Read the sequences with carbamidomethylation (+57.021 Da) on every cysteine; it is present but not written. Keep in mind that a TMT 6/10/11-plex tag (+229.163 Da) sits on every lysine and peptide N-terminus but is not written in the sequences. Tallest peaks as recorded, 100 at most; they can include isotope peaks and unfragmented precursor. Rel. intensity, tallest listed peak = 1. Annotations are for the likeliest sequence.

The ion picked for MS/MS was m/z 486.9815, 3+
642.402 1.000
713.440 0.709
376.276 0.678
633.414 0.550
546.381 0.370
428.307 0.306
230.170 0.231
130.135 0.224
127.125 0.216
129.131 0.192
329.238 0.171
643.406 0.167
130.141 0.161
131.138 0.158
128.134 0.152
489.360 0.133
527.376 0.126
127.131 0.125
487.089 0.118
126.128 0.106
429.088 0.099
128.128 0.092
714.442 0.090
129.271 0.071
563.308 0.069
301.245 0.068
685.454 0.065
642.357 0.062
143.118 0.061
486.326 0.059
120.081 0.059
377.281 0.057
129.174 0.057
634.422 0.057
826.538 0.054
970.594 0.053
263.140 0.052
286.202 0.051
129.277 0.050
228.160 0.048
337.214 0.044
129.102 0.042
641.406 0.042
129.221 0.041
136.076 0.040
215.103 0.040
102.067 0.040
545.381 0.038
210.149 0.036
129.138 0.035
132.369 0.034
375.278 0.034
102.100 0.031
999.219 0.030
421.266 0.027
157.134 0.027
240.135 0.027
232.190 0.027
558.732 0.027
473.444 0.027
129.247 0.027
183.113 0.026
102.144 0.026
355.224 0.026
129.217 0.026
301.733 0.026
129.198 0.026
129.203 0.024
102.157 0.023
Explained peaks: 376.276: y1 +K | 489.360: y2 +L | 546.381: y3 +G | 633.414: y4 +S | 329.238: b1 +V | 428.307: b2 +V | 527.376: b3 +V | 642.402: b4 +D | 713.440: b5 +A | 301.245: a1 | 215.103: int VD | 230.170: tag ion | 126.128: reporter ion | 127.125: reporter ion | 127.131: reporter ion | 128.128: reporter ion | 128.134: reporter ion | 129.131: reporter ion | 129.138: reporter ion | 130.135: reporter ion | 130.141: reporter ion | 131.138: reporter ion | 377.281: y1 isotope | 634.422: y4 isotope | 643.406: b4 isotope | 714.442: b5 isotope
Best candidate: VVVDALSGLK (confident)
Calculated monoisotopic mass: 1457.9223 Da
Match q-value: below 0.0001
Organism: Rattus norvegicus
Measured neutral mass: 1457.923 Da
Order not fixed by the main ion series: none

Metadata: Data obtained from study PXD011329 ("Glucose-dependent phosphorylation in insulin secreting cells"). The sample derives from Rattus norvegicus. Experimental condition: strain: INS-1E; material: cell lysate; medium: Krebs-Ringer bicarbonate HEPES buffer; multiplexed conditions: high glucose 16.7 mM and low glucose 2.5 mM at 5, 30 and 60 min. The enzyme used for digestion was trypsin. Mass spectrometer: LTQ Orbitrap Elite.